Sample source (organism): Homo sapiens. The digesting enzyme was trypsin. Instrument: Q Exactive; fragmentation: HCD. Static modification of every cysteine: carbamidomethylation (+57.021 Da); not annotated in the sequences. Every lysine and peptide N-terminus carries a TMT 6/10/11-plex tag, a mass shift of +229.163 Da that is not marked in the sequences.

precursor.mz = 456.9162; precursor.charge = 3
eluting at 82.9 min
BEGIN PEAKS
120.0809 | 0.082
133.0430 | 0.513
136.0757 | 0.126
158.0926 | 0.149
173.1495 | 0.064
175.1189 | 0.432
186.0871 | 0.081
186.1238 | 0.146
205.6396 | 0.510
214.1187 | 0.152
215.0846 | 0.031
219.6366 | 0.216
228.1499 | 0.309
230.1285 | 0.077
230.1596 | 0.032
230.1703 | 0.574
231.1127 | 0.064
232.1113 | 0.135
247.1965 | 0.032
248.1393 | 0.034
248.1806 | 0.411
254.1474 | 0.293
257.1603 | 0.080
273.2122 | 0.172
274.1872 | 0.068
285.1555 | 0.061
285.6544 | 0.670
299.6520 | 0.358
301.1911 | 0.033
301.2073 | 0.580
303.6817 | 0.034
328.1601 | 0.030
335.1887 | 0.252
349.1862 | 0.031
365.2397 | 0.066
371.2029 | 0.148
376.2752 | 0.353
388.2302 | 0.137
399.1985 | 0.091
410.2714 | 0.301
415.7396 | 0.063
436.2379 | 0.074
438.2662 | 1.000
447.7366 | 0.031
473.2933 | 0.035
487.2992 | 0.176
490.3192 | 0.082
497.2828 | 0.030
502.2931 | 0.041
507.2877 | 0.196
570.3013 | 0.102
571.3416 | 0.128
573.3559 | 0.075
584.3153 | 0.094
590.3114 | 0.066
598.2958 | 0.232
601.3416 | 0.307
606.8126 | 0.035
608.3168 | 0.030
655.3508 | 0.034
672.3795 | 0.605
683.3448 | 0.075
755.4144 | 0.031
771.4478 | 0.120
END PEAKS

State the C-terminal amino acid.
Arginine, written R.

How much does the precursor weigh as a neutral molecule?
1367.727 Da, which is the difference m/z − 1.00728 multiplied by 3.

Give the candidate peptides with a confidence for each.
AHCVANVNVR [firm]

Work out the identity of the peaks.
  175.1189 y1
  274.1872 y2
  388.2302 y3
  487.2992 y4
  601.3416 y5
  672.3795 y6
  771.4478 y7
  301.2073 b1
  438.2662 b2
  219.6366 b2²⁺
  598.2958 b3
  299.6520 b3²⁺
  349.1862 b4²⁺
  158.0926 y1-NH3
  257.1603 y2-NH3
  371.2029 y3-NH3
  584.3153 y5-NH3
  655.3508 y6-NH3
  273.2122 a1
  410.2714 a2
  570.3013 a3
  186.0871 internal AN
  186.1238 internal NV-CO
  214.1187 internal NV
  285.1555 internal VAN
  328.1601 internal NVN
  399.1985 internal ANVN
  133.0430 immonium C(cam)
  230.1703 tag ion

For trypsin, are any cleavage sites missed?
Count: 0.